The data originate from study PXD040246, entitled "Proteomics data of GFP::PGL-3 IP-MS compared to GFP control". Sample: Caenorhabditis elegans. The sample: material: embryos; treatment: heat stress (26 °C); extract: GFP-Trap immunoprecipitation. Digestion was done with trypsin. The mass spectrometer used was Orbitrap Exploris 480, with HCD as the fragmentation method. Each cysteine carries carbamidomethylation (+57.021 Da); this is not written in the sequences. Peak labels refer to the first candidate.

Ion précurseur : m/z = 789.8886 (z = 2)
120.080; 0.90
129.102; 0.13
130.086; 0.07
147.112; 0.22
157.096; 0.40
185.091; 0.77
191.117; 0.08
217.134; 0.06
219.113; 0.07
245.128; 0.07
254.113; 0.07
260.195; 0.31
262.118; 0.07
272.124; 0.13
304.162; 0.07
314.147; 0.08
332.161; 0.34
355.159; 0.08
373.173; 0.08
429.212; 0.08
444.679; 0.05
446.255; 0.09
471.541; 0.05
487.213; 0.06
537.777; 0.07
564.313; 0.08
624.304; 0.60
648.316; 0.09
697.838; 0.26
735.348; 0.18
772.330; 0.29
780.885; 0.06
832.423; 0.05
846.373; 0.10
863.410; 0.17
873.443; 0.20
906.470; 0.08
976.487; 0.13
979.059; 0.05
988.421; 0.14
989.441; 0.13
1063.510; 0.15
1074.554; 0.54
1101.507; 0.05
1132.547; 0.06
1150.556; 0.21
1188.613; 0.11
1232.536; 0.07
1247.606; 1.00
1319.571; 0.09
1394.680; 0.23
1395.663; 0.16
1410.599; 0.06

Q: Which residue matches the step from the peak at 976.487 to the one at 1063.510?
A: Between the peaks lies a gap of 87.023, matching serine (S), for which the residue mass is 87.032.

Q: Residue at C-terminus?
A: Lysine, symbol K.

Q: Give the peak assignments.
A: y12+ 1247.61, imm F 120.08, b2+ 185.09, y12++ 624.30, a2+ 157.10, b3+ 332.16, y2+ 260.20, y13++ 697.84, y13+ 1394.68, y1+ 147.11, y11+ 1150.56, y7+ 735.35, y8+ 863.41, y10+ 1063.51, y9+ 976.49, y1-H2O+ 129.10, PSS internal 272.12, y8-NH3+ 846.37, y4+ 446.26, b13+ 1319.57, y6+ 648.32, b4+ 429.21, b3-H2O+ 314.15, PF internal 245.13, a3+ 304.16, PSS-H2O internal 254.11, y1-NH3+ 130.09, PF-CO internal 217.13, precursor-H2O++ 780.89, y11-H2O+ 1132.55

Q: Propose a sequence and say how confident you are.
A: SPFPSSIQSSDADIK
Confidence: 0.99

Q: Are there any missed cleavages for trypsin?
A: There are none.

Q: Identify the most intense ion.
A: The peak at m/z 1247.606 is assigned to y12+, which represents the last 12 residues (PSSIQSSDADIK), charge 1+.